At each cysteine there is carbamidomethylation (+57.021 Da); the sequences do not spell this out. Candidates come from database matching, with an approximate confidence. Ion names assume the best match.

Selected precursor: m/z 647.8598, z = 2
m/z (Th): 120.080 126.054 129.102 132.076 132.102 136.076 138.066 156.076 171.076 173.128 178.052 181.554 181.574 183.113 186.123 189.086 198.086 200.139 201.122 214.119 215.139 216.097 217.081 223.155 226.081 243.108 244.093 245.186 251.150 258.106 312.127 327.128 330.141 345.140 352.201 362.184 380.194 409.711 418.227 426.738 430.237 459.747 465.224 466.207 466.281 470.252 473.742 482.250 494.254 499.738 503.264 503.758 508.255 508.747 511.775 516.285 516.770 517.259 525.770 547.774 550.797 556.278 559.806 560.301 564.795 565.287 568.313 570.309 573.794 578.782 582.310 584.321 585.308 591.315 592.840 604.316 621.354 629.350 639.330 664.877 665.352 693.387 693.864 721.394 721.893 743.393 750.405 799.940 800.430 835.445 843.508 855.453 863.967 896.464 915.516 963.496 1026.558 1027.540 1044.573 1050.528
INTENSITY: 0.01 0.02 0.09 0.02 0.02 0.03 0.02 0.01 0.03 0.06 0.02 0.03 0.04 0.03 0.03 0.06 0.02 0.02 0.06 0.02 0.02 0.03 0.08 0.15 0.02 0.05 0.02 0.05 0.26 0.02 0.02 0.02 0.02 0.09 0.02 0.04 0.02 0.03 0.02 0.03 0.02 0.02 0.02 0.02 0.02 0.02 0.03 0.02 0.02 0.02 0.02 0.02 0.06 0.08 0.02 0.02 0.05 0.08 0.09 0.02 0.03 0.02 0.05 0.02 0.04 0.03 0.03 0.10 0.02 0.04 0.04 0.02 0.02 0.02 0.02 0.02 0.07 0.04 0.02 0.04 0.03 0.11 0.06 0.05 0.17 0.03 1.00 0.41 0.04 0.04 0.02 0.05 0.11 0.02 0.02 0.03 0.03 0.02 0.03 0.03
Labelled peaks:
m/z 132.102: y1
m/z 223.155: a2
m/z 245.186: y2
m/z 251.150: b2
m/z 312.127: internal-NQS-H2O
m/z 330.141: internal-NQS
m/z 352.201: a3
m/z 362.184: b3-H2O
m/z 380.194: b3
m/z 409.711: b7-NH3 2+
m/z 418.227: b7 2+
m/z 473.742: b8-NH3 2+
m/z 482.250: b8 2+
m/z 516.770: b9-H2O 2+
m/z 517.259: b9-NH3 2+
m/z 525.770: b9 2+
m/z 573.794: b10-NH3 2+
m/z 582.310: b10 2+
m/z 604.316: b5-H2O
m/z 721.394: b6
m/z 835.445: b7
m/z 915.516: y8
m/z 963.496: b8
m/z 1026.558: y9-H2O
m/z 1027.540: y9-NH3
m/z 1044.573: y9
m/z 1050.528: b9
Leading candidate: HLEKNVNQSLL
Confidence: 0.99
Calculated monoisotopic mass: 1293.7041 Da
Error: +0.7 ppm
Share of listed intensity explained: 24%
Backbone bonds with an ion: 7 of 10
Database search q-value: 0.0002
Measured neutral mass: 1293.705 Da
Residues the ladder does not order: H1-L2, K4-V6

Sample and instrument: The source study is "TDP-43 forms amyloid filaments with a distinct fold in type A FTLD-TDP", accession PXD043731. The sample derives from Homo sapiens. The proteins were cleaved with chymotrypsin. Instrument = Orbitrap Eclipse; fragmentation = HCD.